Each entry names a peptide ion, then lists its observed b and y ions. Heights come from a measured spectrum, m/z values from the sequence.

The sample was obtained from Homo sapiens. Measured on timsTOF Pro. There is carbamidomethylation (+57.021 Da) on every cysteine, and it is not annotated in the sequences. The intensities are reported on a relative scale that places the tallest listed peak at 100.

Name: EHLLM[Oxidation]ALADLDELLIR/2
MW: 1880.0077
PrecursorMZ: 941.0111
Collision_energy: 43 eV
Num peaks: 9
380.19 73 b3
493.28 92 b4
640.31 83 b5
824.43 100 b7
871.52 76 y7
986.55 37 y8
1057.59 53 y9
1241.71 78 y11
1388.75 69 y12

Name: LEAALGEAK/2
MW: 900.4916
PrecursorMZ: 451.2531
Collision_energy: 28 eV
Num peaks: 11
218.15 21 y2
243.13 11 b2
314.17 9 b3
347.19 6 y3
385.21 5 b4
404.21 17 y4
517.30 25 y5
588.34 18 y6
659.37 100 y7
755.39 8 b8
788.41 34 y8

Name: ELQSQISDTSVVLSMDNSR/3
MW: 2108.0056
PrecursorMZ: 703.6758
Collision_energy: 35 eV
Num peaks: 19
371.19 50 b3
376.19 32 y3
458.22 27 b4
491.22 14 y4
586.28 43 b5
622.26 31 y5
662.31 27 y12++
699.37 39 b6
709.29 100 y6
786.40 18 b7
822.38 75 y7
901.43 27 b8
921.45 74 y8
1002.47 20 b9
1020.51 31 y9
1089.51 16 b10
1107.55 30 y10
1188.57 10 b11
1208.59 18 y11

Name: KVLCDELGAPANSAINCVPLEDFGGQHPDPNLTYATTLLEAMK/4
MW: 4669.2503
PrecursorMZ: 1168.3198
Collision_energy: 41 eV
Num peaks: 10
341.25 26 b3
478.23 56 y4
770.40 32 b15++
858.44 54 b7
907.43 90 b17++
957.99 100 y17++
986.50 25 b9
1062.03 72 b20++
1210.08 34 y22++
1379.67 72 y25++

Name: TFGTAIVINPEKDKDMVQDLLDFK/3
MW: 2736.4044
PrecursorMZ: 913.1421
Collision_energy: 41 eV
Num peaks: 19
294.18 100 y2
409.21 76 y3
489.27 42 y8++
591.31 42 b6
690.38 49 b7
750.40 55 y6
757.91 64 b14++
815.43 42 b15++
862.43 43 y14++
880.95 50 b16++
967.98 29 y16++
1024.52 41 y17++
1074.06 55 y18++
1130.60 80 y19++
1166.12 62 y20++
1216.64 13 y21++
1222.62 40 b22++
1223.60 40 y10
1245.15 53 y22++

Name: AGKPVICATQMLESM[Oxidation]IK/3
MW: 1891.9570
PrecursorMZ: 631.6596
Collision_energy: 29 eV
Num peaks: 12
453.28 88 b5
548.77 100 y9++
566.37 65 b6
579.29 79 b11++
623.31 49 y5
726.40 36 b7
736.39 63 y6
770.38 44 y13++
797.43 44 b8
867.43 39 y7
898.48 66 b9
995.49 51 y8